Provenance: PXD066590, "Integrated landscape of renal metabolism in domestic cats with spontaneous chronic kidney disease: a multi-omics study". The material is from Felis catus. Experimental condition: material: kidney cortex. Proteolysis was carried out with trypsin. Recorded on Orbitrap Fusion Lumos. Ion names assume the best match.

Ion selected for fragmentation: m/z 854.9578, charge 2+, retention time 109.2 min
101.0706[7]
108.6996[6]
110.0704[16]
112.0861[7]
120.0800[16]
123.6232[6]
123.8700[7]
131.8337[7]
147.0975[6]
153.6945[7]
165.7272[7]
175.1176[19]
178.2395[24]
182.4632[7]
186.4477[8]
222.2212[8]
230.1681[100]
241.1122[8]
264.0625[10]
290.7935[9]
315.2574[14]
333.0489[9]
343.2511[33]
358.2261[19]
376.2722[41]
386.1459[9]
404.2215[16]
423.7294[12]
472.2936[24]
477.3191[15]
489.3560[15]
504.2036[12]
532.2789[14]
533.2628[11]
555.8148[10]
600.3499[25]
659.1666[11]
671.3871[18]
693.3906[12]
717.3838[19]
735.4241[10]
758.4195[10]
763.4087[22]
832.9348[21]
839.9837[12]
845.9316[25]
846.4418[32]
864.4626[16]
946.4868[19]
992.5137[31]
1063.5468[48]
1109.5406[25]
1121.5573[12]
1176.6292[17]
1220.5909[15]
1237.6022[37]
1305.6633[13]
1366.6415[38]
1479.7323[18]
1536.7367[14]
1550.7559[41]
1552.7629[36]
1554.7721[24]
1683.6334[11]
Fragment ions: 175.1176 y1, 404.2215 y4, 533.2628 y5, 717.3838 y7, 946.4868 y9, 1109.5406 y10, 1237.6022 y11, 1366.6415 y12, 343.2511 b1, 472.2936 b2, 600.3499 b3, 763.4087 b4, 864.4626 b5, 992.5137 b6, 1063.5468 b7, 1176.6292 b8, 1305.6633 b9, 1220.5909 y11-NH3, 315.2574 a1, 845.9316 prec-H2O++, 846.4418 prec-NH3++, 101.0706 immonium Q, 112.0861 immonium R-NH3, 230.1681 whole tag
Peptide candidates:
1. [+229.1629]-LEQYTQAIETAGR: very high, 99%
PTMs: a TMT 6/10/11-plex tag on the N-terminus
Calculated mass: 1707.8995 Da
Precursor error: +0.9 ppm
Share of listed intensity explained: 52%
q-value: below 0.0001
Species: Felis catus
Neutral mass: 1707.901 Da